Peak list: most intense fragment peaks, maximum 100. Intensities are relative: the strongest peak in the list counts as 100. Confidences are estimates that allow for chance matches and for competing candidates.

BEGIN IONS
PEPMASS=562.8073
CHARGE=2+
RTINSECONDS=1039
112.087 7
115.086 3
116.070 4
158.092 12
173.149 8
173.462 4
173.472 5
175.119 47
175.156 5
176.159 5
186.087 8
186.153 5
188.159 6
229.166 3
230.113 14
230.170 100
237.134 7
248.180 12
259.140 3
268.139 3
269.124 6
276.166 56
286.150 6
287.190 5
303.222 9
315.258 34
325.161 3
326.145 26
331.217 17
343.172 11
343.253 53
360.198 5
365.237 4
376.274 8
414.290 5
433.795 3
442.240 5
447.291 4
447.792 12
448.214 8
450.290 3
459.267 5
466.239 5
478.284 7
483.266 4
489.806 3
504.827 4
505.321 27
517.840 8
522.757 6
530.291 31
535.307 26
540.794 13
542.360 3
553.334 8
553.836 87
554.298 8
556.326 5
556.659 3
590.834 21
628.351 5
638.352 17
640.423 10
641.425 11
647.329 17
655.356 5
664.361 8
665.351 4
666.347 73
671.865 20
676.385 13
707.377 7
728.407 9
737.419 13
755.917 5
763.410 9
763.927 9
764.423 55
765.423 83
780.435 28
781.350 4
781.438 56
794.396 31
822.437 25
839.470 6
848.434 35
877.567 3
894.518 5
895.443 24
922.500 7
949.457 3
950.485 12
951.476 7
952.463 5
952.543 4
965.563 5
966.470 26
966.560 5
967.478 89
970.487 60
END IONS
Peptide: (tmt)-TFGMVGQR
Confidence: 99%
Modified residues: a TMT 6/10/11-plex tag on the N-terminus
Molecular formula: C46[13C]4H82N13[15N]O13S
Monoisotopic mass: 1123.6011 Da
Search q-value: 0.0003
Protein: Hydrolase-like protein (CTHT_0039780, G0S4D4)
Residues: 260-267
Observed mass: 1123.600 Da
Assignments: 230.170 = intact tag | 666.347 = b4+ | 175.119 = y1+ | 794.396 = y7+ | 535.307 = b3+ | 822.437 = b6+ | 647.329 = y6+ | 638.352 = a4+ | 331.217 = b1+ | 158.092 = y1-NH3+ | 343.172 = y3-NH3+ | 303.222 = a1+ | 554.298 = parent-NH3++ | 478.284 = b2+ | 112.087 = imm(R-NH3) | 286.150 = y2-NH3+ | 360.198 = y3+ | 442.240 = y4-NH3+ | 459.267 = y4+ | 450.290 = a2+

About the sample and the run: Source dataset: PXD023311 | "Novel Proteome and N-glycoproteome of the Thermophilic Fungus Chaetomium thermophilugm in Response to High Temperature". Taxonomy: Thermochaetoides thermophila. Recorded for this sample: strain: CGMCC 3.17990; material: mycelium; medium: CCM medium; time: 3 days growth; temperature: 30, 50 and 55 °C mixed in one TMT set; fraction: 11. The peptides come from proteins digested with trypsin. How were the spectra acquired? On Q Exactive Plus, using HCD.